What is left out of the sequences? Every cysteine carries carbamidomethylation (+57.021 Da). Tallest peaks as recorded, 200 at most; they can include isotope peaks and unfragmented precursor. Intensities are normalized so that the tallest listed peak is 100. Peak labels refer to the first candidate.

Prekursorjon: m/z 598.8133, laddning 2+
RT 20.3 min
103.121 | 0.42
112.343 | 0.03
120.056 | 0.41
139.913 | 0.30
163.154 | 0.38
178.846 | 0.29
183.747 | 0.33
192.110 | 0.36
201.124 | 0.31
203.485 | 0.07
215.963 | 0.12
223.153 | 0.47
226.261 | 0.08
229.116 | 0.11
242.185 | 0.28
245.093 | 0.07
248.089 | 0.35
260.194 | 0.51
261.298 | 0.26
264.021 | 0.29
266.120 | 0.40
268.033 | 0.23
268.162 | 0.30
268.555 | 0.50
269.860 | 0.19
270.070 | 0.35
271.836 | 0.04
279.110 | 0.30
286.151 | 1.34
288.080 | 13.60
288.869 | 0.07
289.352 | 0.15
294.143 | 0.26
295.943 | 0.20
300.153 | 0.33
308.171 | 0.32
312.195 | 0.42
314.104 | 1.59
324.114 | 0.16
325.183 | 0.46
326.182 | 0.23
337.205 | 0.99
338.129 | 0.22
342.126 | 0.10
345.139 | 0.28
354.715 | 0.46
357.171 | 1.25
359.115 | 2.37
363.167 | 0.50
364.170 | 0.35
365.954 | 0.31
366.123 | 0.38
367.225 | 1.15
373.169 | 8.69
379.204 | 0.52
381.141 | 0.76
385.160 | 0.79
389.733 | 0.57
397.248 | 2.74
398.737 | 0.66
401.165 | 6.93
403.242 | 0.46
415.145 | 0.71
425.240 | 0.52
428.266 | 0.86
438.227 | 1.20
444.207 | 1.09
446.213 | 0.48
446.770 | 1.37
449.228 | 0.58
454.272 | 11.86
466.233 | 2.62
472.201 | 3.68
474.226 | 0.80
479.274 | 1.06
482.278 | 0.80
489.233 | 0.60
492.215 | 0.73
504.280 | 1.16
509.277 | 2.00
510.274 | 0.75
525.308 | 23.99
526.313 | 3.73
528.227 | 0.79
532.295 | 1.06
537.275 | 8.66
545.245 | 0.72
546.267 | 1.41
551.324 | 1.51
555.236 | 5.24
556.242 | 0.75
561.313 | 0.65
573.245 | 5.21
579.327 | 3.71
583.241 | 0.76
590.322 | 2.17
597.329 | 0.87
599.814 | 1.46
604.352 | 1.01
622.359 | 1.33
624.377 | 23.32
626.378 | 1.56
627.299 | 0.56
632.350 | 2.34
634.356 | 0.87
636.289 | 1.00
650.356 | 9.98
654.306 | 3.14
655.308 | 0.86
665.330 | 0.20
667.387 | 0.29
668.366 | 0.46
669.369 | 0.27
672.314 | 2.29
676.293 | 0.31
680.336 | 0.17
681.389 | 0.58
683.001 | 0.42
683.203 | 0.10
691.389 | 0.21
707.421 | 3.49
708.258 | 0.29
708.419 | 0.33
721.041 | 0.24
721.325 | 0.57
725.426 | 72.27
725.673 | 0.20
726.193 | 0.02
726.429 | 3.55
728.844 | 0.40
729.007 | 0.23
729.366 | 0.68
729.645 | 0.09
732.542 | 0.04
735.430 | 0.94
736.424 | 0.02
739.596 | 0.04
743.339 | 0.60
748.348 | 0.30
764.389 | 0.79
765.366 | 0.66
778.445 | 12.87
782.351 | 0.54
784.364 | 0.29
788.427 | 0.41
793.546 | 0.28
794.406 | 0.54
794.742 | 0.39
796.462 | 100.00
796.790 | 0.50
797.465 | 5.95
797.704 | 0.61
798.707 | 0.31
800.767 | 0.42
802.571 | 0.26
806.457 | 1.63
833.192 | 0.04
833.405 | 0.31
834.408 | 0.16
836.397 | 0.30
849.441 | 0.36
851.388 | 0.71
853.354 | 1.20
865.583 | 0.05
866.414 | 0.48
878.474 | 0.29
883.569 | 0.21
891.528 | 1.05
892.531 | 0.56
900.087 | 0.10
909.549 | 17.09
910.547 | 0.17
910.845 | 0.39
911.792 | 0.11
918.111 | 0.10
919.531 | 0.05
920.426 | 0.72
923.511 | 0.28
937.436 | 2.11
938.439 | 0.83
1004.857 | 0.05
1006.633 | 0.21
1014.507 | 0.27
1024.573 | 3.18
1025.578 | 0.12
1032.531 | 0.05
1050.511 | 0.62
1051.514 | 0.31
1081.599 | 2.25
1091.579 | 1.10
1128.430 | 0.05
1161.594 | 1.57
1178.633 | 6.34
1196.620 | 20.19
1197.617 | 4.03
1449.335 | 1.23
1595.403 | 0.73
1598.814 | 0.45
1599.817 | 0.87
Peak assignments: 201.124 is internal TV, 229.116 is internal DI, 242.185 is y2-H2O, 260.194 is y2, 270.070 is b3-H2O, 288.080 is b3, 300.153 is internal DIA, 308.171 is internal GHL, 373.169 is a4, 379.204 is internal AGHL, 389.733 is y8-H2O++, 397.248 is y3, 398.737 is y8++, 401.165 is b4, 444.207 is a5, 446.770 is y9-NH3++, 454.272 is y4, 472.201 is b5, 504.280 is y10-NH3++, 525.308 is y5, 526.313 is y5 iso1, 532.295 is y11-H2O++, 555.236 is b6-H2O, 556.242 is b6-H2O iso1, 573.245 is b6, 624.377 is y6, 654.306 is b7-H2O, 655.308 is b7-H2O iso1, 672.314 is b7, 707.421 is y7-H2O, 708.419 is y7-H2O iso1, 725.426 is y7, 726.429 is y7 iso1, 743.339 is b8, 778.445 is y8-H2O, 782.351 is b9-H2O, 796.462 is y8, 797.465 is y8 iso1, 891.528 is y9-H2O, 892.531 is y9-H2O iso1, 909.549 is y9, 910.547 is y9 iso1, 937.436 is b10, 938.439 is b10 iso1, 1024.573 is y10, 1025.578 is y10 iso1, 1050.511 is b11, 1051.514 is b11 iso1, 1081.599 is y11, 1196.620 is p, 1197.617 is p iso1
Candidate: DGDIATVAGHLK (confidence 0.99)
Matched intensity: 77%
Cleavages seen: 11 of 11
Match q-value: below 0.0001
Protein match: Elongation factor 3 (PDIGIT_LOCUS7130, A0A9W4UFS0)

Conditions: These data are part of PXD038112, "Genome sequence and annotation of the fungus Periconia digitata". Source species: Periconia digitata. Conditions of this sample: strain: Y3 (CNCM I-4278); material: mycelium. Protein cleavage by trypsin. Instrument of acquisition: timsTOF Pro.